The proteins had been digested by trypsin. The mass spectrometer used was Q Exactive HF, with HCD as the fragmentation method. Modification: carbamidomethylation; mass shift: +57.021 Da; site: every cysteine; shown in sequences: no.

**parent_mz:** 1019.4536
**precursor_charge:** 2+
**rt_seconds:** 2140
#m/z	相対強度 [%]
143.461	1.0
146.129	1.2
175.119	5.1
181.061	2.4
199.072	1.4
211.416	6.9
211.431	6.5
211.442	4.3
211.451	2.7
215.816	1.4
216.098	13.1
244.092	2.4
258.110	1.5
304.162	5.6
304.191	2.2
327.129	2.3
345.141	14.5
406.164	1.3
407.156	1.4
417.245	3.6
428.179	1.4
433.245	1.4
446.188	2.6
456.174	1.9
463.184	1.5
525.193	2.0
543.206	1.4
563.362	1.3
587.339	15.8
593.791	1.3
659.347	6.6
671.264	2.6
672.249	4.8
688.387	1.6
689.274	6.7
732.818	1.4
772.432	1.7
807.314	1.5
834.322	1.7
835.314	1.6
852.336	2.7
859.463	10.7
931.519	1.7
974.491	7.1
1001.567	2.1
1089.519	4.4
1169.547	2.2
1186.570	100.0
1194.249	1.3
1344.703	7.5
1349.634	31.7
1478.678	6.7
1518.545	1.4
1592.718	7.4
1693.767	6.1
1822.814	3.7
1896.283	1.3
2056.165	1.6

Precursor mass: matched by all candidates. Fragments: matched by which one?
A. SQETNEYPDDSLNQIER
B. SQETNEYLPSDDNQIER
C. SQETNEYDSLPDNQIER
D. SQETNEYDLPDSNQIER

Option: A; peptide: SQETNEYPDDSLNQIER. Matched b and y ions per candidate: 20 for A, 16 for B, 16 for C and 16 for D.

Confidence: high, 99%
Explained peaks: y1 = 175.119; y2 = 304.162; y3 = 417.245; y5 = 659.347; y6 = 772.432; y7 = 859.463; y8 = 974.491; y9 = 1089.519; y10 = 1186.570; y10 2+ = 593.791; y11 = 1349.634; y12 = 1478.678; y13 = 1592.718; y14 = 1693.767; y15 = 1822.814; b2 = 216.098; b3 = 345.141; b4 = 446.188; b6 = 689.274; b7 = 852.336; y10-NH3 = 1169.547; b2-NH3 = 199.072; b3-H2O = 327.129; b4-H2O = 428.179; b5-NH3 = 543.206; b6-H2O = 671.264; b6-NH3 = 672.249; b7-H2O = 834.322; b7-NH3 = 835.314; int. NE = 244.092; int. QE = 258.110; int. NEY = 407.156